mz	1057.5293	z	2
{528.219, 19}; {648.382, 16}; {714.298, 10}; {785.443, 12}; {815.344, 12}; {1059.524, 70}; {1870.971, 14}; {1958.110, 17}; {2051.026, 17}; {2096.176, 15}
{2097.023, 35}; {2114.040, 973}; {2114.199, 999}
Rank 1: NEHFWTLGFGSLAGSVHVR (tentative, 60%)
Matched peaks: 1870.971 = y17; 528.219 = b4; 714.298 = b5; 815.344 = b6

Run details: The material is from Mus musculus. Sample details: treatment: proximity-dependent biotinylation of Lima1 interactors; extract: anti-biotin antibody enrichment of biotinylated peptides. The digestion used trypsin. The experiment used timsTOF Pro as its mass spectrometer. Processing: isotope clusters collapsed and converted to charge 1; other peaks left as measured.